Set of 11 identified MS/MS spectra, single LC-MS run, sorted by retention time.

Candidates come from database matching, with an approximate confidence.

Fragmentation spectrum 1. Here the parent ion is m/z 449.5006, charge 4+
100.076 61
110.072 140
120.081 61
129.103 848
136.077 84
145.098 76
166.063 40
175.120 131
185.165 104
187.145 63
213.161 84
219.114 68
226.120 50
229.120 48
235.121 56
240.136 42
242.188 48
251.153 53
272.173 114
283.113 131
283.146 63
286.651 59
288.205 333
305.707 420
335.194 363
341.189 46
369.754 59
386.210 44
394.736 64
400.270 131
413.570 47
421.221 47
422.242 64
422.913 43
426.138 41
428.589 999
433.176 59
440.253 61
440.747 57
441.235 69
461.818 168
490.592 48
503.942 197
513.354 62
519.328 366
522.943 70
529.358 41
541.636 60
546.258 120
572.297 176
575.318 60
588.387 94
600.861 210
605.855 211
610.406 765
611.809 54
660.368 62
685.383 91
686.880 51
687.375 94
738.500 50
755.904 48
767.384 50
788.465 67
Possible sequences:
#1 ATLHNEDIIKEKDIR | 0.90
Modifications: none
Molecular formula: C77H131N23O26
Mass error: +5.4 ppm
Cleavages seen: 8 of 14
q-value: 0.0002
Precursor neutral mass: 1793.973 Da
Fragment annotation: immonium H at 110.072, a2 at 145.098, y1 at 175.120, y2 at 288.205, y6^2 at 394.736, y12^3 at 503.942, y13^3 at 541.636, y14^3 at 575.318, y5 at 660.368, y11^2 at 686.880, y6 at 788.465
Likely also present: M(ox)YDALKPIKPR [z=3] - y2 at 272.173, y3 at 400.270, b3 at 426.138, y4 at 513.354, y5 at 610.406, y6 at 738.500

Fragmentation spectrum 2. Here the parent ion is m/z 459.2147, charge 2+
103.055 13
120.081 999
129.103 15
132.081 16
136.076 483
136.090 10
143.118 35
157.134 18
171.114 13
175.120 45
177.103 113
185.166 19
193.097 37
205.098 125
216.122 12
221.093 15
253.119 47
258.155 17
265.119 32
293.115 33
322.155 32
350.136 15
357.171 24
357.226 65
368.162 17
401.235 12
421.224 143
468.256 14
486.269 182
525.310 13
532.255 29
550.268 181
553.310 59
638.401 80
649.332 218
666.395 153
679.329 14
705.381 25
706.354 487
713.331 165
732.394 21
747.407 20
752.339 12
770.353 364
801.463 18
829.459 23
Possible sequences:
#1 FGYEVM(ox)R | 0.99
Modifications: oxidation on M6
Molecular formula: C41H60N10O12S
Mass error: +3.9 ppm
Cleavages seen: 6 of 6
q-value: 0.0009
Precursor neutral mass: 916.415 Da
Fragment annotation: immonium F at 120.081, immonium Y at 136.076, y1 at 175.120, a2 at 177.103, int(GY-CO) at 193.097, b2 at 205.098, int(GY) at 221.093, y2-CH4SO at 258.155, int(YE-CO) at 265.119, int(YE) at 293.115, y2 at 322.155, int(GYE) at 350.136, y5^2 at 357.171, y3-CH4SO at 357.226, b3 at 368.162, y3 at 421.224, y4-CH4SO at 486.269, y4-H2O at 532.255, y4 at 550.268, y5-CH4SO at 649.332, y6-CH4SO at 706.354, y5 at 713.331, y6-H2O at 752.339, y6 at 770.353

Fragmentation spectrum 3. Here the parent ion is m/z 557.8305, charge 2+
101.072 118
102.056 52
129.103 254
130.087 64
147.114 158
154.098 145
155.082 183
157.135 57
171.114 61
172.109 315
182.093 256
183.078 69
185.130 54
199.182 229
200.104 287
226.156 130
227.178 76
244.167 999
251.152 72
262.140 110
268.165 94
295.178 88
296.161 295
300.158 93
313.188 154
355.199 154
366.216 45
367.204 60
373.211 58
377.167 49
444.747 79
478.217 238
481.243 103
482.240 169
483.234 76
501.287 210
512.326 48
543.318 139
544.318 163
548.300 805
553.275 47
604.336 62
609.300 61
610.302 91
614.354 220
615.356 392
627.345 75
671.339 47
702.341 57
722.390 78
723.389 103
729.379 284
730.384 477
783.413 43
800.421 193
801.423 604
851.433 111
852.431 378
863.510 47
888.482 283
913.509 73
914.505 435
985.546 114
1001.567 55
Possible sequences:
#1 ILGNLKVDDK | 0.90
Modifications: none
Molecular formula: C49H87N13O16
Mass error: +6.3 ppm
Cleavages seen: 6 of 9
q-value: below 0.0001
Precursor neutral mass: 1113.646 Da
Fragment annotation: y1-H2O at 129.103, y1-NH3 at 130.087, y1 at 147.114, a2 at 199.182, b2 at 227.178, y2 at 262.140, y3 at 377.167, y8^2 at 444.747, y9^2 at 501.287, y5 at 604.336, y8 at 888.482, y9 at 1001.567

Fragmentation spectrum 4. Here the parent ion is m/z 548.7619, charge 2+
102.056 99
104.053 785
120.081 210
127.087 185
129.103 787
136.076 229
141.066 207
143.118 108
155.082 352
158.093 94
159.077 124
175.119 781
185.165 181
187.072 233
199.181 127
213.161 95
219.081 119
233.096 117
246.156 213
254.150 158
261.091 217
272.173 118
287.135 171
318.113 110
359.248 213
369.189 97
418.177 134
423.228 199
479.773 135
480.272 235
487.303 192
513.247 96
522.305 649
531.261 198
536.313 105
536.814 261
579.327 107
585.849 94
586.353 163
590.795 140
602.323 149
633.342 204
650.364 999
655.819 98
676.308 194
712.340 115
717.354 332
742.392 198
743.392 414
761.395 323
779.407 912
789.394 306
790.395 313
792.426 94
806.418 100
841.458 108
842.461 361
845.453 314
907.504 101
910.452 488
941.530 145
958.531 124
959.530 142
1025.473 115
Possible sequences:
#1 ADMEQYLAR | 0.99
Modifications: none
Molecular formula: C46H73N13O16S
Mass error: +6.7 ppm
Cleavages seen: 7 of 8
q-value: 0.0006
Precursor neutral mass: 1095.509 Da
Fragment annotation: immonium E at 102.056, immonium M at 104.053, immonium Y at 136.076, y1-NH3 at 158.093, a2 at 159.077, y1 at 175.119, b2 at 187.072, int(ME-CO) at 233.096, y2 at 246.156, int(ME) at 261.091, b3 at 318.113, y8^2 at 513.247, y4 at 522.305, y5-NH3 at 633.342, y5 at 650.364, y6-H2O at 761.395, y6 at 779.407, y7 at 910.452, y8 at 1025.473
Likely also present: RPDGSYIKFDENAAVIIKDDKSPR [z=5] - y2 at 272.173, b3 at 369.189, y4 at 487.303, b6 at 676.308, y6 at 717.354, b7 at 789.394, y7 at 845.453, y8 at 958.531

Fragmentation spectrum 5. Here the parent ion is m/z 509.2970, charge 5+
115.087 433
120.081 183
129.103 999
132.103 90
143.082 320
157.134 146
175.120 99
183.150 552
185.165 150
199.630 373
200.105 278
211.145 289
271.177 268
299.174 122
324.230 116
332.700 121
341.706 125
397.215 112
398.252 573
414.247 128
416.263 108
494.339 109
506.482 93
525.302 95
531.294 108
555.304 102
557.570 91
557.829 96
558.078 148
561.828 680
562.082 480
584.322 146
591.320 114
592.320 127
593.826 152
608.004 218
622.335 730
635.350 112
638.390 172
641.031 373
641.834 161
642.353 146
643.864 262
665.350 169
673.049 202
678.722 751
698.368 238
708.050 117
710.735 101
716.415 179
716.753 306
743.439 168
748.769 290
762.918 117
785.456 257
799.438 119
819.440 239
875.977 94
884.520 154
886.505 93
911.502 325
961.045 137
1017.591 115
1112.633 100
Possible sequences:
#1 AAGVPIIVAINKIDRPDANPDRVK | 0.99
Modifications: none
Molecular formula: C112H192N34O33
Mass error: +3.7 ppm
Cleavages seen: 13 of 23
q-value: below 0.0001
Precursor neutral mass: 2541.449 Da
Fragment annotation: a2 at 115.087, y1-H2O at 129.103, b2 at 143.082, b3 at 200.105, a4 at 271.177, b4 at 299.174, int(PII) at 324.230, int(PIIVA) at 494.339, y10^2 at 584.322, y16^3 at 608.004, y17^3 at 641.031, y11^2 at 641.834, y18^3 at 678.722, y12^2 at 698.368, y19^3 at 716.415, y19^3 M+1 at 716.753, y20^3 at 748.769, y7 at 799.438, y14^2 at 819.440, y15^2 at 875.977, y16^2 at 911.502, y17^2 at 961.045, y18^2 at 1017.591

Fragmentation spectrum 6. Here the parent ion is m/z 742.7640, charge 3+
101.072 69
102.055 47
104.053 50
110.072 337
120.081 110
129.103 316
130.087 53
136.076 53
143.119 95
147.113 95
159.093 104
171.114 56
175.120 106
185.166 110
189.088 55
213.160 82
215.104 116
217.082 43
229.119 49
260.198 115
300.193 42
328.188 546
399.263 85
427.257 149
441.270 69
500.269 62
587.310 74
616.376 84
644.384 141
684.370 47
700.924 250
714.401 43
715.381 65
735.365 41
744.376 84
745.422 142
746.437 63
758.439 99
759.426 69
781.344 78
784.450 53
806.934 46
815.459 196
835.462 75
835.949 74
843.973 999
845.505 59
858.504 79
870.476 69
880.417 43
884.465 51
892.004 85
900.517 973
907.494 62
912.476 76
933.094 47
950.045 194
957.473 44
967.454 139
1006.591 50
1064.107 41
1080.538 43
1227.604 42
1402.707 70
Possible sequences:
#1 VDLVLGNDITAPVAIKEFRR | 0.99
Modifications: none
Molecular formula: C100H168N28O29
Mass error: +7.6 ppm
Cleavages seen: 10 of 19
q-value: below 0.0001
Precursor neutral mass: 2225.270 Da
Fragment annotation: immonium E at 102.055, immonium F at 120.081, int(LG-CO) at 143.119, int(LG) at 171.114, y1 at 175.120, int(LV-CO) at 185.166, int(LV) at 213.160, b2 at 215.104, int(DL) at 229.119, a3 at 300.193, b3 at 328.188, a4 at 399.263, b4 at 427.257, int(DLVL) at 441.270, y11^2 at 644.384, y12^2 at 700.924, y13^2 at 758.439, y14^2 at 815.459, y15-NH3^2 at 835.462, y15^2 at 843.973, y16-NH3^2 at 892.004, y16^2 at 900.517, y17^2 at 950.045, y18^2 at 1006.591, y19^2 at 1064.107

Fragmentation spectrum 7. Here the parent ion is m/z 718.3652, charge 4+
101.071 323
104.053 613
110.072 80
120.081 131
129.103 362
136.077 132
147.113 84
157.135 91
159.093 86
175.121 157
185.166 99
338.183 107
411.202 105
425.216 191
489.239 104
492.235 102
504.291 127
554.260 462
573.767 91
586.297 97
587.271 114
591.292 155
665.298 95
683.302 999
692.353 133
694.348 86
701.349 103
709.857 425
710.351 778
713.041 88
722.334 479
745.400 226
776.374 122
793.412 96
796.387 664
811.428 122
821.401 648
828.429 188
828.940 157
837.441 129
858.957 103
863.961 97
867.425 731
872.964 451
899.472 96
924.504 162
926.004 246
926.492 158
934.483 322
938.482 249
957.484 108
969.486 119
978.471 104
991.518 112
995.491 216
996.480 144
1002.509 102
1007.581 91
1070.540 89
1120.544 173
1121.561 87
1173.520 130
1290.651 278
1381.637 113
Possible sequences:
#1 RAYEAMVLGEGLKAPSAM(ox)QALEEAYR | 0.90
Modifications: oxidation on M18
Molecular formula: C124H200N34O40S2
Mass error: +7.5 ppm
Cleavages seen: 12 of 25
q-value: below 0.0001
Precursor neutral mass: 2869.432 Da
Fragment annotation: immonium Q at 101.071, immonium M at 104.053, immonium Y at 136.077, y1 at 175.121, y2 at 338.183, b7^2 at 411.202, b5 at 591.292, b6 at 722.334, b14^2 at 745.400, b7 at 821.401, b16-H2O^2 at 828.429, b16-NH3^2 at 828.940, b16^2 at 837.441, b17-H2O^2 at 863.961, y16-NH3^2 at 867.425, b17^2 at 872.964, b8 at 934.483, parent^3 at 957.484, b9 at 991.518, b10 at 1120.544, b12 at 1290.651, y12 at 1381.637

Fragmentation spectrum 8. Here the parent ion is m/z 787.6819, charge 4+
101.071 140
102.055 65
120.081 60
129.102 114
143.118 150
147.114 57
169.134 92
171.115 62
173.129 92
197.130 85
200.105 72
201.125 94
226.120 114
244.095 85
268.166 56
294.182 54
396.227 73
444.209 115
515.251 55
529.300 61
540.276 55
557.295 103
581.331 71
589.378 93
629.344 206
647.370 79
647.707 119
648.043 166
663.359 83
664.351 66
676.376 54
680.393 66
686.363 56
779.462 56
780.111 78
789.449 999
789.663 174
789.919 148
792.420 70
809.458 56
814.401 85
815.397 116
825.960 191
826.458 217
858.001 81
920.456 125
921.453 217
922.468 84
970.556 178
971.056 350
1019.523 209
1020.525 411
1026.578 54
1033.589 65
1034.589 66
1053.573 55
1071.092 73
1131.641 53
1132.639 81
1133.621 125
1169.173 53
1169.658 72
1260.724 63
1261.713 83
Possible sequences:
#1 AVQDTGIEPVAQPQLELVQVEEGKPVVFK | 0.90
Modifications: none
Molecular formula: C142H231N35O45
Mass error: +3.9 ppm
Cleavages seen: 8 of 28
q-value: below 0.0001
Precursor neutral mass: 3146.698 Da
Fragment annotation: immonium Q at 101.071, immonium E at 102.055, immonium F at 120.081, y1-H2O at 129.102, a2 at 143.118, y1 at 147.114, b2 at 171.115, y3^2 at 197.130, y2 at 294.182, b5 at 515.251, y5 at 589.378, b8 at 814.401, y10 at 1131.641

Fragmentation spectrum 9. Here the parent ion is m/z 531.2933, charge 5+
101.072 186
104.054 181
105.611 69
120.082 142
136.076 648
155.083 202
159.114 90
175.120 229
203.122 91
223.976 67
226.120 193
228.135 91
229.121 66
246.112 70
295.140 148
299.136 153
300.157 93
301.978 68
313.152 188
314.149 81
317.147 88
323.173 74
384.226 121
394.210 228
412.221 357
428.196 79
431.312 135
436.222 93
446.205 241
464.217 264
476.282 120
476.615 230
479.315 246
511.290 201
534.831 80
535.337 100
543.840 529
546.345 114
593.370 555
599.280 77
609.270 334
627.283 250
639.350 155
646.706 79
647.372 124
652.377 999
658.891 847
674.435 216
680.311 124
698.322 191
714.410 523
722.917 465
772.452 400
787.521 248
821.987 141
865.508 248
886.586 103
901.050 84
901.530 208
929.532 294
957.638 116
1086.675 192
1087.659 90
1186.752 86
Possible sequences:
#1 TGSAFYAPGASVVQMVEAVLKDKKR | 0.99
Modifications: none
Molecular formula: C118H194N32O35S
Mass error: +7.4 ppm
Cleavages seen: 20 of 24
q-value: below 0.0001
Precursor neutral mass: 2651.430 Da
Fragment annotation: immonium Q at 101.072, immonium M at 104.054, immonium F at 120.082, immonium Y at 136.076, int(PG) at 155.083, y1 at 175.120, int(APG) at 226.120, int(VQ) at 228.135, int(VE) at 229.121, b3 at 246.112, b4-H2O at 299.136, int(VEA) at 300.157, int(PGAS) at 313.152, b4 at 317.147, int(PGASV) at 412.221, y3 at 431.312, a5 at 436.222, b5-H2O at 446.205, b5 at 464.217, y8^2 at 479.315, int(PGASVV) at 511.290, y9-H2O^2 at 534.831, y9-H2O^2 M+1 at 535.337, y9^2 at 543.840, y4 at 546.345, y10^2 at 593.370, b6-H2O at 609.270, b6 at 627.283, y18^3 at 652.377, y11^2 at 658.891, y5 at 674.435, b7-H2O at 680.311, b7 at 698.322, y12-NH3^2 at 714.410, y12^2 at 722.917, y13^2 at 772.452, y6 at 787.521, y14^2 at 821.987, y15^2 at 865.508, y7 at 886.586, y17^2 at 929.532, y8 at 957.638, y9 at 1086.675

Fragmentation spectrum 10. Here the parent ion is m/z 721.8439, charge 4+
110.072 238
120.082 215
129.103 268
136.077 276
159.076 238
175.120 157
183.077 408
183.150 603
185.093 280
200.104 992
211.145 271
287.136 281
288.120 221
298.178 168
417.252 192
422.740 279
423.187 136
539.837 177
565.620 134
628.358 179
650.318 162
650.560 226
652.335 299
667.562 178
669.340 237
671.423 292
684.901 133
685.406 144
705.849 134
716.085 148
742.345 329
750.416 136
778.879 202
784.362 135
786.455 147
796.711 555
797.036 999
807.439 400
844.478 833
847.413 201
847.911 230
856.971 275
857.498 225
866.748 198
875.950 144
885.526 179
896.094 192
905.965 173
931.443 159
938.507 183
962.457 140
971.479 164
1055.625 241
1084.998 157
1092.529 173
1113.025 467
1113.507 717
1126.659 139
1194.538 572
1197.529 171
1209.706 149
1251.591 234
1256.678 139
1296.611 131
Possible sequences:
#1 AQSPIYGDDMLHFIVEHFDHDLER | 0.99
Modifications: none
Molecular formula: C129H186N34O40S
Mass error: +6.2 ppm
Cleavages seen: 13 of 23
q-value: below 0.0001
Precursor neutral mass: 2883.346 Da
Fragment annotation: immonium H at 110.072, immonium F at 120.082, immonium Y at 136.077, y1 at 175.120, b2-NH3 at 183.077, b2 at 200.104, b3 at 287.136, int(SPI) at 298.178, y3 at 417.252, y5 at 669.340, y18^3 at 742.345, y12^2 at 778.879, y6 at 784.362, y19^3 at 796.711, y13^2 at 847.413, y13^2 M+1 at 847.911, y21^3 at 866.748, y7 at 931.443, y18^2 at 1113.025, y19^2 at 1194.538, y9 at 1197.529, y10 at 1296.611

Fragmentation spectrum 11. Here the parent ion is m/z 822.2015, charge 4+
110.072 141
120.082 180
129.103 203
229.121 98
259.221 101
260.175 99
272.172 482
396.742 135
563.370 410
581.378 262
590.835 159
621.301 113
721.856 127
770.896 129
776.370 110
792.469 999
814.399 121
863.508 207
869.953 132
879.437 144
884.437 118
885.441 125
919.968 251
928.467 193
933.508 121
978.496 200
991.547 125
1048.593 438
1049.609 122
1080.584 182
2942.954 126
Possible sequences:
#1 RPVPIPGSEFVM(ox)DVDTVVVAIGQAPNPLVPR | 0.90
Modifications: oxidation on M12
Molecular formula: C148H241N39O43S
Mass error: +5.4 ppm
Cleavages seen: 10 of 30
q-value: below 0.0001
Precursor neutral mass: 3284.777 Da
Fragment annotation: immonium F at 120.082, y2 at 272.172, y7^2 at 396.742, b5 at 563.370, y5 at 581.378, b14^2 at 770.896, y7 at 792.469, y8 at 863.508, b17-NH3^2 at 919.968, b17^2 at 928.467, b9 at 933.508, y10 at 1048.593, b10 at 1080.584

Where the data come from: Species sampled: Desulfofundulus sp. TPOSR. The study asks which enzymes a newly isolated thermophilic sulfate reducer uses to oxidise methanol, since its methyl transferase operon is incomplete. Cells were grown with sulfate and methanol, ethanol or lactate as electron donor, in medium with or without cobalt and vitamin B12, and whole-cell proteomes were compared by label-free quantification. Recorded for this sample: strain: TPOSR (DSM 110707); genome: GCF_011393055.1; material: cells; treatment: lactate (20 mM) as electron donor; time: mid-exponential phase. Digestion protease: trypsin. MS/MS on Orbitrap Exploris 480, fragmentation by HCD.